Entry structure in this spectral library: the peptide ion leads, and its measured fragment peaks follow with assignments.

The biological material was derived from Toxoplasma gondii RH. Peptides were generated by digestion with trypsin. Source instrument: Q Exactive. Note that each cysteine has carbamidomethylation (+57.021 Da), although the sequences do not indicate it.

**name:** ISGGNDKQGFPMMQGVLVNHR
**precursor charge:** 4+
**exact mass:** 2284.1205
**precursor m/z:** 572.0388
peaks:
• 1184.602;64 y10
• 1053.561;161 y9
• 1018.532;36
• 941.598;31
• 922.523;287 y8
• 905.496;106 y8-NH3
• 891.390;135
• 829.508;30
• 828.528;120
• 804.367;85
• 794.467;541 y7
• 757.454;65
• 744.323;68
• 737.438;101 y6
• 716.429;39
• 715.435;231
• 714.429;118
• 641.330;39 y11 2+
• 638.375;397 y5
• 601.342;33
• 525.291;262 y4
• 501.282;31
• 426.222;206 y3
• 409.194;39 y3-NH3
• 360.142;39 int. PMM
• 315.166;121 b4
• 312.178;40 y2
• 260.107;27 int. MQ
• 229.101;168 int. PM
• 210.026;1000
• 202.103;29
• 202.083;253 int. SGG
• 201.123;115 b2
• 201.105;111 int. PM-CO
• 199.180;30
• 197.129;37
• 187.107;32
• 186.088;66 int. QG
• 185.165;58
• 175.119;227 y1
• 174.161;37
• 173.129;171 a2
• 167.020;682
• 159.092;82
Probability: 0.99

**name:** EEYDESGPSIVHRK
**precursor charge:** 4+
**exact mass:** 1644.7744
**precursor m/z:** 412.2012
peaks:
• 818.489;28
• 739.458;347 y6
• 708.419;29
• 653.424;65
• 652.429;222 y5
• 611.366;109
• 539.342;618 y4
• 537.189;33 b4
• 524.333;71
• 522.317;35 y4-NH3
• 519.173;68 b4-H2O
• 513.281;27
• 490.788;64 y9 2+
• 473.166;81
• 447.273;192 y8 2+
• 440.276;318 y3
• 438.264;27 y8-H2O 2+
• 423.244;25 y3-NH3
• 418.760;292 y7 2+
• 409.750;36 y7-H2O 2+
• 409.248;34
• 408.141;33 int. EYD
• 404.146;94 b3-H2O
• 394.216;28
• 376.145;90
• 370.233;104 y6 2+
• 358.141;27
• 357.246;25
• 354.710;35
• 350.116;29
• 337.189;32
• 332.107;25 int. DES
• 327.205;28
• 314.100;30 int. DES-H2O
• 312.178;90
• 305.779;33
• 303.214;112 y2
• 280.168;79
• 279.509;80 y7 3+
• 279.098;329 int. YD
• 279.065;28
• 270.173;86 y4 2+
• 259.093;132 b2
• 251.103;61 int. YD-CO
• 247.108;94
• 246.128;54
• 245.077;95 int. DE
• 242.114;97 int. SGP
• 241.082;224 b2-H2O
• 237.136;24 int. VH
• 233.093;63
• 231.098;94 a2
• 226.119;26
• 224.104;82 int. SGP-H2O
• 213.087;114
• 199.072;56
• 195.076;126
• 185.164;27
• 185.092;142 int. PS
• 183.150;30
• 181.061;68
• 178.054;25
• 175.119;243
• 173.129;202
• 171.113;31
• 171.078;23
• 167.081;136 int. PS-H2O
• 164.107;26
• 157.097;108 int. PS-CO
• 155.081;106 int. GP
• 153.066;31
• 147.113;152 y1
• 143.118;81
• 136.076;1000 Imm-Y
• 130.087;92 y1-NH3
• 130.050;58
• 129.102;473 y1-H2O
• 129.066;32
• 127.087;178 int. GP-CO
• 120.081;114
• 119.049;84
• 117.066;26
• 116.071;62
• 115.087;60
Probability: 0.99